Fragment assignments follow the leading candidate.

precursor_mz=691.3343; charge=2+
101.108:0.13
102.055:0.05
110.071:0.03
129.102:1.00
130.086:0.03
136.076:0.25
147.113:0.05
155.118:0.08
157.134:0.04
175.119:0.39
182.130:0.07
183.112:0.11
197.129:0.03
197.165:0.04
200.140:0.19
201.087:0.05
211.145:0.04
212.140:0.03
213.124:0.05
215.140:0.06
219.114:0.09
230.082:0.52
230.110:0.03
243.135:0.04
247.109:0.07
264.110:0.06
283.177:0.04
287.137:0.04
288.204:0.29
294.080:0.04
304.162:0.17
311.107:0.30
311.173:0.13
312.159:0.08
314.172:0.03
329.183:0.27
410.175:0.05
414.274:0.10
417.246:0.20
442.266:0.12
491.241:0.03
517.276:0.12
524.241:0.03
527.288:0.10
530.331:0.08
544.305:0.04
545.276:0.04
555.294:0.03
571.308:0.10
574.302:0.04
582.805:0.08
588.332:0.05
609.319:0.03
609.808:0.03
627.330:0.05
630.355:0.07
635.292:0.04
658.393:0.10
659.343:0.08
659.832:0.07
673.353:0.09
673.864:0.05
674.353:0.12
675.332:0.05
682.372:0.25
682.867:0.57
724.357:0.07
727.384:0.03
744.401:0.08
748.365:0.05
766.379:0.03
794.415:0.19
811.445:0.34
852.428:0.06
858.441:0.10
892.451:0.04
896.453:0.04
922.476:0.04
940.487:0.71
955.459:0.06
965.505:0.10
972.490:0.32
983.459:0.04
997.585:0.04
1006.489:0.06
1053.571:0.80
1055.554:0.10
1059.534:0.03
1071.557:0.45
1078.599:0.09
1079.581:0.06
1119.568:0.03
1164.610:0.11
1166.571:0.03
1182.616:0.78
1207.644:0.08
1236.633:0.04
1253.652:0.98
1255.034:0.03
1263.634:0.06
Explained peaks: 175.119 = y1 +R; 288.204 = y2 +I; 517.276 = y4 +ND; 630.355 = y5 +I; 744.401 = y6 +N; 858.441 = y7 +N; 972.490 = y8 +N; 1071.557 = y9 +V; 311.107 = b2 +YM[+15.9949]; 410.175 = b3 +V; 955.459 = y8-NH3; 247.109 = b2-CH4SO; 136.076 = imm Y
Interpretation: YM[+15.9949]VNNNINDIR
Confidence in the match: confident
Modified residues: oxidation on M2
Chemical formula: C57H92N18O20S
Precursor error: +6.1 ppm
Share of listed intensity explained: 18%
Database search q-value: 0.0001
From protein: Type II secretion system protein putative subunit 1 (MMP0040, Q6M177)
Position in protein: 517-527
Species: Methanococcus maripaludis
Measured neutral mass: 1380.654 Da
Order not shown by the fragments: Y1-M2, N8-D9

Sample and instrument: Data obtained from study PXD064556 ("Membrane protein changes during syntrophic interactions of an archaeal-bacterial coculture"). Species in the dataset: Nitratidesulfovibrio vulgaris str. Hildenborough and Methanococcus maripaludis S2. Recorded for this sample: treatment: monoculture; material: whole cells; medium: CCMA medium, anaerobic, 37 °C; time: stationary phase. Protease for the digest: trypsin. MS instrument: Orbitrap Exploris 480 | fragmentation: HCD.